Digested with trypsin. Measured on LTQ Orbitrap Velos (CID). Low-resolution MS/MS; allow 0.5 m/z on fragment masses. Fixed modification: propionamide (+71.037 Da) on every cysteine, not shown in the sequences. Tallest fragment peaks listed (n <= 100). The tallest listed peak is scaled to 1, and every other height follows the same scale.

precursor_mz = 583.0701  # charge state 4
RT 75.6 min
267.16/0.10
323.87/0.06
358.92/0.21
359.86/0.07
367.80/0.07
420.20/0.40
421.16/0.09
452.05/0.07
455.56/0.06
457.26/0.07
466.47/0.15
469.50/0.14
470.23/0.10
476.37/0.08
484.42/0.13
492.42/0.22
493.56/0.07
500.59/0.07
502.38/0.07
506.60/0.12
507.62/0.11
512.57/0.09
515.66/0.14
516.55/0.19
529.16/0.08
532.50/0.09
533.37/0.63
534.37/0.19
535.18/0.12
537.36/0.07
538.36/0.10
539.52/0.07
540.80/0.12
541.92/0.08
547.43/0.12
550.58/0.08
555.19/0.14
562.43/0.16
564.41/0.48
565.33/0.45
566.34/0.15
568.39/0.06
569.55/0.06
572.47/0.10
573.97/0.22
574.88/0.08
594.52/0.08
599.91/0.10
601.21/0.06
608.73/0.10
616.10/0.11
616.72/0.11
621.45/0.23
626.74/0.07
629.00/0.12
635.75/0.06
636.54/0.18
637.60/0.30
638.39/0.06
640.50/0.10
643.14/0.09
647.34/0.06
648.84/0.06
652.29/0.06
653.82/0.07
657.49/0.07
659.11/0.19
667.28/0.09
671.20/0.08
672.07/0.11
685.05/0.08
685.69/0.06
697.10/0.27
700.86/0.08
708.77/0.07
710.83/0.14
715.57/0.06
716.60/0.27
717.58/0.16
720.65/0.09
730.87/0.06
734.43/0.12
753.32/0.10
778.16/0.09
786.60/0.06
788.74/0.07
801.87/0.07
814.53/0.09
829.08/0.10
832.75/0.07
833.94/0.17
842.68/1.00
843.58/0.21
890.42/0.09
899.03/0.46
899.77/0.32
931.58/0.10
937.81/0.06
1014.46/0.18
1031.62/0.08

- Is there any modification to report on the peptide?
  No, none.

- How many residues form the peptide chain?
  Residue count: 20.

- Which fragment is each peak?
  y3 +MNR 420.20; y4 +I 533.37; y7 +DEI 890.42; y10 2+ +NKF 640.50; y11 2+ +L 697.10; y12 2+ +L 753.32; b5 484.42; b14 2+ 778.16; b15 2+ +E 842.68; b16 2+ +I 899.03; b13 2+ or y18 3+ 720.65; y3 isotope 421.16; y4 isotope 534.37

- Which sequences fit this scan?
  IGISLPENLLNKFDEIIMNR, probability 99%

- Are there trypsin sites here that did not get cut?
  1, after K12.